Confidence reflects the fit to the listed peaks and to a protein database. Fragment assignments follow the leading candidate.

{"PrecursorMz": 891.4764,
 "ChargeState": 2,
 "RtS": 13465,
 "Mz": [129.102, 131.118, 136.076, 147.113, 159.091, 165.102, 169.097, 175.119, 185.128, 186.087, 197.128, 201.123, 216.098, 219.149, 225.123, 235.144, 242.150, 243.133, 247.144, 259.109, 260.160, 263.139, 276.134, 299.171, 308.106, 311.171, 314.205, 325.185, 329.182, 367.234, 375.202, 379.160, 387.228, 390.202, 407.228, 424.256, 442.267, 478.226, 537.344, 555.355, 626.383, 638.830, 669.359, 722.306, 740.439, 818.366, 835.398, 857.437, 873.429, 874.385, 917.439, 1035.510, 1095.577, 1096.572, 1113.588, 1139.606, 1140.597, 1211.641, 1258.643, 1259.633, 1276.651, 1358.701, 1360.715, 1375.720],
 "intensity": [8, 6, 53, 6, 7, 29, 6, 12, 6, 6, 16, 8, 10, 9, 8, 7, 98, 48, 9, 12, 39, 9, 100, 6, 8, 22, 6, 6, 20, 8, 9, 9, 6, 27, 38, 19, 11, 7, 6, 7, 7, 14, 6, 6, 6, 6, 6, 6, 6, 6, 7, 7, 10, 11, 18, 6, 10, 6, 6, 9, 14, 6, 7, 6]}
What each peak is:
y2+: 260.160
y3+: 407.228
y5+: 669.359
b2+: 242.150
b3+: 329.182
b4+: 442.267
b5+: 555.355
b6+: 626.383
b11+: 1113.588
b12+: 1276.651
b13+: 1375.720
y2-NH3+: 243.133
y3-NH3+: 390.202
b2-NH3+: 225.123
b3-H2O+: 311.171
b4-H2O+: 424.256
b5-H2O+: 537.344
b11-H2O+: 1095.577
b11-NH3+: 1096.572
b12-H2O+: 1258.643
b12-NH3+: 1259.633
b13-NH3+: 1358.701
int(LA): 185.128
int(AN): 186.087
int(SI): 201.123
int(QS): 216.098
int(VF-CO): 219.149
int(YV-CO): 235.144
int(VF): 247.144
int(YV): 263.139
int(FQ): 276.134
int(LAN): 299.171
int(SIL): 314.205
int(VFQ): 375.202
int(SQY): 379.160
int(SQYV): 478.226
immonium Y: 136.076
Matches:
1. LQSILANSASQYVFQL (prob. 0.99)
Modifications: none; Monoisotopic mass: 1780.9359 Da; Precursor mass error: +1.3 ppm; Share of listed intensity explained: 75%; Cleavages seen: 9 of 15; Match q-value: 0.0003

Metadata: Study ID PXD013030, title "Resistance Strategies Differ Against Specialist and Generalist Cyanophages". The sample: organism: Synechococcus; treatment: cyanophage infection. Proteins were subjected to digestion with trypsin. Tandem mass spectra were obtained on Q Exactive by means of HCD fragmentation.